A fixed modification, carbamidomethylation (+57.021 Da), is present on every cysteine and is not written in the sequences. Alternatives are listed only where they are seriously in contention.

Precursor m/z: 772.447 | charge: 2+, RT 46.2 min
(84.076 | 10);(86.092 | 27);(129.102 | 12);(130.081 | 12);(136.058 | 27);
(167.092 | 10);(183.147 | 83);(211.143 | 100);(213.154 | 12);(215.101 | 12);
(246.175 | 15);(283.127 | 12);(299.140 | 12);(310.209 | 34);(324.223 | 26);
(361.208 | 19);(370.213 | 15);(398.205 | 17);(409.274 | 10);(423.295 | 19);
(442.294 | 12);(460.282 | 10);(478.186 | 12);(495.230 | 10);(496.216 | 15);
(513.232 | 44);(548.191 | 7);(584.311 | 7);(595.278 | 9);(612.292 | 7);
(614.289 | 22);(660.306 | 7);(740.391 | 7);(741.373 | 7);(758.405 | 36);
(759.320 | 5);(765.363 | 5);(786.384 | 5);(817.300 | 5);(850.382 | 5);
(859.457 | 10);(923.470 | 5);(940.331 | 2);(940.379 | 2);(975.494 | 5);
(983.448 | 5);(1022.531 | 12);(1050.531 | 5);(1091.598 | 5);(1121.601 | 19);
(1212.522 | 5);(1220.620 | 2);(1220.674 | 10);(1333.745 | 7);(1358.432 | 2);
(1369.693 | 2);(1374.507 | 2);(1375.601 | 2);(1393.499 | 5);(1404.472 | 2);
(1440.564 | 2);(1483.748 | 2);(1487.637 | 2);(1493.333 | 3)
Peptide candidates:
- LPIVVYTPSNVDVK 99%
PTMs: none
Monoisotopic mass: 1542.8657 Da
Share of listed intensity explained: 63%
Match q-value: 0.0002
Peak assignments: 129.102 y1-H2O+ | 130.081 y1-NH3+ | 183.147 a2+ | 211.143 b2+ | 215.101 int VD | 246.175 y2+ | 299.140 int PSN | 310.209 int PIV | 324.223 b3+ | 361.208 y3+ | 398.205 int PSNV | 423.295 b4+ | 460.282 y4+ | 513.232 int PSNVD | 612.292 int PSNVDV | 740.391 y7-H2O+ | 741.373 y7-NH3+ | 758.405 y7+ | 859.457 y8+ | 1022.531 y9+ | 1121.601 y10+ | 1220.674 y11+ | 1333.745 y12+

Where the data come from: Protein digestion was performed with trypsin.